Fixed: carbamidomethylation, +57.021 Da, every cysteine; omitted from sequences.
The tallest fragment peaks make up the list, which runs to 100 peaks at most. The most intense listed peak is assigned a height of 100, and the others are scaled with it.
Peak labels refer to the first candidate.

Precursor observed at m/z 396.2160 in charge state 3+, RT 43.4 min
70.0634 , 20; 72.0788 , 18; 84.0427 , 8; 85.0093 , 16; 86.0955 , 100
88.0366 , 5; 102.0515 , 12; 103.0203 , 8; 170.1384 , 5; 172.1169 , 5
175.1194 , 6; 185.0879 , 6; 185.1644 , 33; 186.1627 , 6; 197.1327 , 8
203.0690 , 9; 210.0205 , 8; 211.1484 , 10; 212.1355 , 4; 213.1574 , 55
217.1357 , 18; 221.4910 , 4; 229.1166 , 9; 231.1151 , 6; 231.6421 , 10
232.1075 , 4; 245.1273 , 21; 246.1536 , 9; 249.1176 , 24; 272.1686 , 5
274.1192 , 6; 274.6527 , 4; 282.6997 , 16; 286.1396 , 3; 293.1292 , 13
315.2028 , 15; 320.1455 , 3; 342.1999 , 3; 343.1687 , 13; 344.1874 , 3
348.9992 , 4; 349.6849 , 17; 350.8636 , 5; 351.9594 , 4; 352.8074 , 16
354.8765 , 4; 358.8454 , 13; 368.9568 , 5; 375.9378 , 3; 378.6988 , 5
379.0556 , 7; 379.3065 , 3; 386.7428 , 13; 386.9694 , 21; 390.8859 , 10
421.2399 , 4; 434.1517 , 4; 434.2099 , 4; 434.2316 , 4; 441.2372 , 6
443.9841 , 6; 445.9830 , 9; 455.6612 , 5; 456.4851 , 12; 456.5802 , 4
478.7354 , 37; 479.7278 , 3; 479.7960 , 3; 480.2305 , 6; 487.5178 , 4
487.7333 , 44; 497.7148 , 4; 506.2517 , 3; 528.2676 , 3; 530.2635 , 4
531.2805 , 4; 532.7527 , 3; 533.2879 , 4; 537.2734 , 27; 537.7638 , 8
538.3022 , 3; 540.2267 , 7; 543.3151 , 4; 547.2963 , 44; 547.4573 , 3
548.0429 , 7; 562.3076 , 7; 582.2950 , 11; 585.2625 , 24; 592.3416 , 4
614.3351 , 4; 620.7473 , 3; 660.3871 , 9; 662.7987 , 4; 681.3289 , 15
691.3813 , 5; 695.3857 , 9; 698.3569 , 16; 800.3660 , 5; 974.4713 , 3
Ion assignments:
imm(V) 72.0788
imm(E-H2O) 84.0427
imm(L/I) 86.0955
y1 175.1194
a2 185.1644
b2 213.1574
y2 246.1536
b3 342.1999
y6++ 349.6849
y8-H2O++ 478.7354
y4-H2O 480.2305
y8++ 487.7333
y9-H2O++ 528.2676
y9++ 537.2734
y5 585.2625
y6-NH3 681.3289
y6 698.3569
y8 974.4713
Ranking: {"IVEFLSDHAR": "fairly confident"}
Modifications: none
Precursor error: +10.1 ppm
Explained intensity: 40%
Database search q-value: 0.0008
Source protein: Glucosamine 6-phosphate N-acetyltransferase (L484_015389, W9RG41)
Position in protein: 111-120
Precursor neutral mass: 1185.626 Da

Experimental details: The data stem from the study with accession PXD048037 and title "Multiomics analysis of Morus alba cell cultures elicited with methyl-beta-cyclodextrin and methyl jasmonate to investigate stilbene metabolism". Origin (species): Morus alba. The sample: material: suspension culture cells; extract: total protein, phenol extraction, tryptic digest; treatment: control (unelicited); time: 24 h. Peptides were generated by digestion with trypsin. Data were collected with CID fragmentation on 6550 iFunnel Q-TOF LC/MS.